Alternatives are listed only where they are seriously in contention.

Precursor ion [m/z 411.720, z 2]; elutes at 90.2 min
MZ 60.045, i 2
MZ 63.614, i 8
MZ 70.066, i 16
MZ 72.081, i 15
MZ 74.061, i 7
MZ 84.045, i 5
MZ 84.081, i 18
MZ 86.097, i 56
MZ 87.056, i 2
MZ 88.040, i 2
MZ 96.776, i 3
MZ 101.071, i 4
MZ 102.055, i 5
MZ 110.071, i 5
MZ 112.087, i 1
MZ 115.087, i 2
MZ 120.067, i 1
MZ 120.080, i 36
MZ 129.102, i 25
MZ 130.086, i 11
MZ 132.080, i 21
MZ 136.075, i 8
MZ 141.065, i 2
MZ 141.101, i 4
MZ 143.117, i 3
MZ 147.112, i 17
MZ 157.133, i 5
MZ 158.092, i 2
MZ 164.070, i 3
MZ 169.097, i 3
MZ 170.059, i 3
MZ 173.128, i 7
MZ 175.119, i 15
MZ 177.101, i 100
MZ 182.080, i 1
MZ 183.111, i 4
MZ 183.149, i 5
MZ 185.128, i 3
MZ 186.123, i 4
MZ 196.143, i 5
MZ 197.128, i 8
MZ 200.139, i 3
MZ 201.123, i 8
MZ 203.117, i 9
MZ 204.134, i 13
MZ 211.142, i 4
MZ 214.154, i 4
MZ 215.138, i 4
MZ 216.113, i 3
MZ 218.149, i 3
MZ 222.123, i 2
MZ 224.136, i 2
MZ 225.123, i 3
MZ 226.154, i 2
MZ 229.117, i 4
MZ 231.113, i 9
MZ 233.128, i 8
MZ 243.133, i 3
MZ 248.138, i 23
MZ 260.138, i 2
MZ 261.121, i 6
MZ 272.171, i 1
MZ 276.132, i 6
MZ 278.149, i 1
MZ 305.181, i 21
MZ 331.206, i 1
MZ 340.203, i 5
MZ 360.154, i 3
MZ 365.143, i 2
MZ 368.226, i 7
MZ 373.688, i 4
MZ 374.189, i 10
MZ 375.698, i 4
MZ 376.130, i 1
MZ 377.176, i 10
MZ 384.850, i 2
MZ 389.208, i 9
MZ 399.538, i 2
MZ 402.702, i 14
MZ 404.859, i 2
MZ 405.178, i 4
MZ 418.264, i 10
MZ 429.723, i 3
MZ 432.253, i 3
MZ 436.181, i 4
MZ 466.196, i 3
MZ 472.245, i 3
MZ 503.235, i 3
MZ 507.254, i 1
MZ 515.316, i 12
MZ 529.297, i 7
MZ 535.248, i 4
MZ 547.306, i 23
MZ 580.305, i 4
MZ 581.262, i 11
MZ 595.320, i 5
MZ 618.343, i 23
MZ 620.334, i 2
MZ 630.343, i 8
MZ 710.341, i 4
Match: (cam)-FAELTGK
ID confidence: 85%
Mods: carbamidomethylation on the N-terminus
Bonds covered: 6 of 6
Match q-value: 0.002
Measured neutral mass: 821.425 Da
Interpreted peaks:
147.112  y1 +K
204.134  y2 +G
305.181  y3 +T
418.264  y4 +L
547.306  y5 +E
618.343  y6 +A
276.132  b2 +(cam)-FA
405.178  b3 +E
129.102  y1-18
130.086  y1-17
186.123  y2-18
201.123  y4-17^2
529.297  y5-18
177.101  a1
248.138  a2
377.176  a3
197.128  internal-LT-18
215.138  internal-LT
225.123  internal-EL-18
243.133  internal-EL
74.061  imm T
84.045  imm E-18
84.081  imm K-17
86.097  imm L/I
102.055  imm E
120.080  imm F

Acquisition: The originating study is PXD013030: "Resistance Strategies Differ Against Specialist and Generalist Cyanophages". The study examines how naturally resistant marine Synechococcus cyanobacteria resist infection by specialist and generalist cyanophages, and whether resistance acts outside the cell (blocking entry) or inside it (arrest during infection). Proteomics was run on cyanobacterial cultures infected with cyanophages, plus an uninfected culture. Recorded for this sample: organism: Synechococcus; treatment: cyanophage infection. Digestion enzyme: trypsin. The measurements used Q Exactive as the mass spectrometer and HCD for fragmentation.